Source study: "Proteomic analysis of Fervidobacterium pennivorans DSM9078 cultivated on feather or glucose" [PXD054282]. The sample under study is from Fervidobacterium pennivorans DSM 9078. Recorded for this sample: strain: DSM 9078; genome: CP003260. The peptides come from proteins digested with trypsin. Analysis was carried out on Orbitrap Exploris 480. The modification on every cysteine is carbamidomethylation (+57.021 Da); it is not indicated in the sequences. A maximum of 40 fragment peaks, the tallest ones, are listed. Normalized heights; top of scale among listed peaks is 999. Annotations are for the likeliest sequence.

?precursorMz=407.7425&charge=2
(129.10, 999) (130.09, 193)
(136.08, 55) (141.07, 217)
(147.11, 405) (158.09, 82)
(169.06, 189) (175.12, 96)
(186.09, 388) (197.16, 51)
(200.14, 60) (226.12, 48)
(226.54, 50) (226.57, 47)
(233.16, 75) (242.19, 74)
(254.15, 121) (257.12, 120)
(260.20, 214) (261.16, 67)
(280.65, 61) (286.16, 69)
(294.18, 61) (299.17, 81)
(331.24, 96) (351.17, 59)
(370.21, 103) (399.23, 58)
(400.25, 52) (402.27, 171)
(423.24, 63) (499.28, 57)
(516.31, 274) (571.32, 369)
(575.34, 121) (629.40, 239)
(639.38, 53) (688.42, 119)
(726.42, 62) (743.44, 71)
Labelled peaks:
147.11,y1
260.20,y2
331.24,y3
402.27,y4
516.31,y5
629.40,y6
743.44,y7
186.09,b2
299.17,b3
129.10,y1-H2O
130.09,y1-NH3
242.19,y2-H2O
499.28,y5-NH3
726.42,y7-NH3
169.06,b2-NH3
158.09,a2
399.23,precursor-NH3(2+)
257.12,internal NAA
370.21,internal INAA
Best candidate: ANINAALK (near certain, 99%)
Monoisotopic mass: 813.4709 Da | Cleavages seen: 7 of 7 | Protein: 2-oxoacid:acceptor oxidoreductase, alpha subunit (Ferpe_0301, H9UA99) | Position in protein: 162-169 | Species: Fervidobacterium pennivorans | Residues whose order the peaks leave open: none